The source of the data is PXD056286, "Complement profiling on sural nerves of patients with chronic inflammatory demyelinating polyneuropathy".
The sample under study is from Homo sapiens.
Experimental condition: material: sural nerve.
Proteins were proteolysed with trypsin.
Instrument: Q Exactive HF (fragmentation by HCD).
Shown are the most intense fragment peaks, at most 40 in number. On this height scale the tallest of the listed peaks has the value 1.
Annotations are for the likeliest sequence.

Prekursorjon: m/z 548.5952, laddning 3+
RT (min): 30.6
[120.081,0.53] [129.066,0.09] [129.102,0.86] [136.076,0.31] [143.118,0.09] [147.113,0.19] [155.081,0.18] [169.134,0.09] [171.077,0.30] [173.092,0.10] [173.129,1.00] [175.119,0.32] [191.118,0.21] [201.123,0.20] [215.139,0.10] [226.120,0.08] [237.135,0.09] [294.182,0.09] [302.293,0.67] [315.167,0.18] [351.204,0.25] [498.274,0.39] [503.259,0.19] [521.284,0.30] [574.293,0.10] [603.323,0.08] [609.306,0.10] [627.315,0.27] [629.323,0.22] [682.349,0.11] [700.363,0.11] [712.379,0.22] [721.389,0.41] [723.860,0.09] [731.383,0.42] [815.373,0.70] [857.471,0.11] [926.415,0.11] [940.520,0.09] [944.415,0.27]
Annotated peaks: y1 = 147.113; y2 = 294.182; y3 = 351.204; y4 = 498.274; y5 = 627.315; y7 = 815.373; y8 = 944.415; b2 = 173.092; b6 = 629.323; b6++ = 315.167; b7 = 700.363; y1-H2O = 129.102; y5-H2O = 609.306; y8-H2O = 926.415; b2-H2O = 155.081; b7-H2O = 682.349; F immonium = 120.081
Candidate sequences: {"ATKAEQAEGMEFGFK": "99%"}
Modifications: none
Mass error: -1.4 ppm
Backbone bonds with an ion: 9 of 14
Precursor neutral mass: 1642.764 Da